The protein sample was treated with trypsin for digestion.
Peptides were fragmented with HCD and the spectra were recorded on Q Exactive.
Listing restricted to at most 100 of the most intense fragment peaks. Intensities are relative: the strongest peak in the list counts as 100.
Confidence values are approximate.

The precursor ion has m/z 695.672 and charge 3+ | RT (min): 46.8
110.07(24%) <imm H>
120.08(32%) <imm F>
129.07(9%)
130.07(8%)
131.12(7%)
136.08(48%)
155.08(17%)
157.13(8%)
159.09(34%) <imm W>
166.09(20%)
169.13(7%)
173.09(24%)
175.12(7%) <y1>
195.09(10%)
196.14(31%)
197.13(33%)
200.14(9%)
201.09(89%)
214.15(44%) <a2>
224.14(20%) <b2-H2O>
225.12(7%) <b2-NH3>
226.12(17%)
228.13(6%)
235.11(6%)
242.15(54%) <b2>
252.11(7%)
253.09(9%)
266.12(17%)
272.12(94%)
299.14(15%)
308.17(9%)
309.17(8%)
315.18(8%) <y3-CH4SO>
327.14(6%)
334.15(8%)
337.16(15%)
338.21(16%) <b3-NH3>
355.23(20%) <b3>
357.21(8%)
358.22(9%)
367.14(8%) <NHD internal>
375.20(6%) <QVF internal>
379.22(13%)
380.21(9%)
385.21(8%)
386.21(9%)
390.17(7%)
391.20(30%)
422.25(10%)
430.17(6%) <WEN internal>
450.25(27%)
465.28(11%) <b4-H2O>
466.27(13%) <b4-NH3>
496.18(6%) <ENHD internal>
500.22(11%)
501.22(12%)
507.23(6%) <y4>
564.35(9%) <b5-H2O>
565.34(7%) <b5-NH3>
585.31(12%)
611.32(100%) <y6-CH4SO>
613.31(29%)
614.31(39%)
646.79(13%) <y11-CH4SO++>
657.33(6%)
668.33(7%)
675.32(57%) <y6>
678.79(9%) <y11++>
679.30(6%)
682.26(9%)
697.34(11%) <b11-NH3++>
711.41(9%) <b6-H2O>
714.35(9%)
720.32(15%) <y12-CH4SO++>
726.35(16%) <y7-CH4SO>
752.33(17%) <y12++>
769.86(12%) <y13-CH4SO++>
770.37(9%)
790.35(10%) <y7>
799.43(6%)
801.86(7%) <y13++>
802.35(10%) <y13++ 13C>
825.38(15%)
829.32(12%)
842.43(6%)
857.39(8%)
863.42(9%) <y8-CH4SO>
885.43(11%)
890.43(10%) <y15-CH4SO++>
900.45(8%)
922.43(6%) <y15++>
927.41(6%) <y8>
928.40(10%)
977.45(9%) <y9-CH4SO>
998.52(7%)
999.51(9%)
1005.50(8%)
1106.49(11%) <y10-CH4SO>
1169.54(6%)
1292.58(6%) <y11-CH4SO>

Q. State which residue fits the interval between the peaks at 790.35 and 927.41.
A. gap=137.06; residue=histidine (H); residue mass=137.06

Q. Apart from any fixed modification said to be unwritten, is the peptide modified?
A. Yes. Modification(s): oxidation on M16.

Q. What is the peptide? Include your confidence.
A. QLLQVFWENHDPAQGM[Oxidation]R
Match confidence: 99%